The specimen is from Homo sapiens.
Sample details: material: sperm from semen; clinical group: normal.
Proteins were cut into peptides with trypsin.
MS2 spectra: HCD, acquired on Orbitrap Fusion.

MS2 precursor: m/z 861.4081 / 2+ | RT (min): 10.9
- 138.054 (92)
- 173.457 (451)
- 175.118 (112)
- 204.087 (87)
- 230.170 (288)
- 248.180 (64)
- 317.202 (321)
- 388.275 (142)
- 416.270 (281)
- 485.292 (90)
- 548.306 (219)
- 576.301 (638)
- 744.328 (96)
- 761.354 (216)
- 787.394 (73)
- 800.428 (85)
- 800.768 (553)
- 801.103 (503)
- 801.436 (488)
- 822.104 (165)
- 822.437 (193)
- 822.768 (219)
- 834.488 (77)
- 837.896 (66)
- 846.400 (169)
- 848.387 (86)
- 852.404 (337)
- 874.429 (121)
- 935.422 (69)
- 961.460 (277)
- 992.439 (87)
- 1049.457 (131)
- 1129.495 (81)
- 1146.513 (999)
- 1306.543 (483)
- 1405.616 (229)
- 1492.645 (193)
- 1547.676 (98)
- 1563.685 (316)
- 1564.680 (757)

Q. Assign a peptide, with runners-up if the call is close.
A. [TMT6plex]-SVC[Carbamidomethyl]PGGSSPGSSSGGGR
ID confidence: almost certain

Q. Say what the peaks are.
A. 1146.513 y14; 576.301 b3; 1306.543 y15; 852.404 parent-H2O 2+; 317.202 b1; 230.170 tag ion; 416.270 b2; 961.460 b8; 1405.616 y16; 548.306 a3; 761.354 y9; 388.275 a2; 1049.457 y13; 874.429 b7; 175.118 y1; 744.328 y9-NH3; 992.439 y12; 848.387 y10; 1129.495 y14-NH3; 787.394 b6; 935.422 y11

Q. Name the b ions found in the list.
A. b1, b2, b3, b6, b7 and b8.

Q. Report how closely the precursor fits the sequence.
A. We calculate m/z 861.4074, so the error is +0.9 ppm.